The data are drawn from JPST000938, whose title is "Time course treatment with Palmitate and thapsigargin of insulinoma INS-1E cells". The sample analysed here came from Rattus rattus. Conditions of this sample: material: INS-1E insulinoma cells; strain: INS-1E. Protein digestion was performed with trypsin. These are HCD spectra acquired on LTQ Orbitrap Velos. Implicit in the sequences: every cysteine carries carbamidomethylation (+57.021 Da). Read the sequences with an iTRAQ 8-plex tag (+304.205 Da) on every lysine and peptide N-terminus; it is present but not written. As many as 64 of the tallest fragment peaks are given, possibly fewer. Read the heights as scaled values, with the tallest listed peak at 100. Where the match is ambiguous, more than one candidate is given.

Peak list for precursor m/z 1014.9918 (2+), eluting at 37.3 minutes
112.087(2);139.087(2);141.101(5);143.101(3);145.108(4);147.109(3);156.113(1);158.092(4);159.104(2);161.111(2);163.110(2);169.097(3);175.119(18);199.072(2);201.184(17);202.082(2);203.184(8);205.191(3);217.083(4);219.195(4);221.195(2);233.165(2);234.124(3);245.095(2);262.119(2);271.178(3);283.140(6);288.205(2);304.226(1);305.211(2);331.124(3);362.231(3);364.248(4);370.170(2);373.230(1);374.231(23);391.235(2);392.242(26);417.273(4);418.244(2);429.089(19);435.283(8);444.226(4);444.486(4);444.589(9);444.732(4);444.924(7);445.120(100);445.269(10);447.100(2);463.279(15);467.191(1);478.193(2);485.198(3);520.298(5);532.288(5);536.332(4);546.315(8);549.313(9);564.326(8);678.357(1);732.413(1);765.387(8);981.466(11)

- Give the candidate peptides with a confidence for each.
  SATPANSDSESENFLR, confident

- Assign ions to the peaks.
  [(112.087, "R-NH3 immonium"), (158.092, "y1-NH3"), (175.119, "y1"), (271.178, "y2-NH3"), (283.140, "int. PAN"), (288.205, "y2"), (305.211, "whole tag"), (331.124, "int. SEN"), (364.248, "a1"), (370.170, "int. PANS"), (392.242, "b1"), (418.244, "y3-NH3"), (435.283, "y3"), (445.269, "b2-H2O"), (463.279, "b2"), (478.193, "int. SENF"), (485.198, "int. PANSD"), (532.288, "y4-NH3"), (536.332, "a3"), (546.315, "b3-H2O"), (549.313, "y4"), (564.326, "b3"), (678.357, "y5"), (732.413, "b5"), (765.387, "y6"), (981.466, "y8")]

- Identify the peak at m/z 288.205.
  The peak at m/z 288.205 is the ion y2, which here means the last 2 residues (LR), charge 1+.

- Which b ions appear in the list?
  b1, b2, b3 and b5.

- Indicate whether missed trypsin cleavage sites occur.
  Missed sites: 0.